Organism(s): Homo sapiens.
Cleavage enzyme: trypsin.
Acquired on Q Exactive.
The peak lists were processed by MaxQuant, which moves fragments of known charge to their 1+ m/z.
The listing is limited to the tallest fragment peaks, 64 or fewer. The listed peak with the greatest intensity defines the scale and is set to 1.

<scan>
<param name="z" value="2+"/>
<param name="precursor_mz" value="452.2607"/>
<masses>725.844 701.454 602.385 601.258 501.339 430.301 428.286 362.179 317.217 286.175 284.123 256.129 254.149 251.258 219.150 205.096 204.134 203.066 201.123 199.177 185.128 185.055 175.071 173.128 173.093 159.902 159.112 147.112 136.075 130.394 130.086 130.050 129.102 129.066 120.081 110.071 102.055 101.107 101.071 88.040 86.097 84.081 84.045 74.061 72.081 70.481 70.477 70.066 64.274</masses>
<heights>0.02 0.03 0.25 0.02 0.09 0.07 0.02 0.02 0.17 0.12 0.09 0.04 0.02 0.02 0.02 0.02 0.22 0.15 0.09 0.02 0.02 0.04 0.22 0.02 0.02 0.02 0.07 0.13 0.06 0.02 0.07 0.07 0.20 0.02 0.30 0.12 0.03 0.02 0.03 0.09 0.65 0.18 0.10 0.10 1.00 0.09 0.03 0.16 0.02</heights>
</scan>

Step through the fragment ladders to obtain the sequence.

The precursor sits at m/z 452.2607 with charge 2+, so the neutral mass is 902.507 Da.

y ladder, starting at 19.018 for water plus a proton, read from the C-terminus:
y1 147.112: +128.094 = K
y2 204.134: +57.022 = G
y3 317.217: +113.083 = L/I
y4 430.301: +113.084 = L/I
y5 501.339: +71.038 = A
y6 602.385: +101.046 = T
y7 701.454: +99.069 = V
MH+ exceeds the last y ion by 202.06, corresponding to tentatively A + M, or D + S, order unknown

Reading, N- to C-terminus: [gap 202.06]VTALLGK (unresolved stretches are given as masses). I and L are not distinguished.

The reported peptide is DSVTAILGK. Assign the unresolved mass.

202.06 = DS (calculated 202.059)
Calculated mass 902.507 Da; observed 902.507 Da.

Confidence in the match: confident
Peak labels: 72.081 = imm V; 74.061 = imm T; 84.081 = imm K-NH3; 86.097 = imm L/I; 88.040 = a1; 101.107 = imm K; 129.102 = y1-H2O; 130.086 = y1-NH3; 147.112 = y1; 173.093 = internal TA; 173.128 = internal VT-CO; 175.071 = a2; 185.055 = b2-H2O; 185.128 = internal AI; 201.123 = internal VT; 203.066 = b2; 204.134 = y2; 284.123 = b3-H2O; 286.175 = internal TAI; 317.217 = y3; 430.301 = y4; 501.339 = y5; 602.385 = y6; 701.454 = y7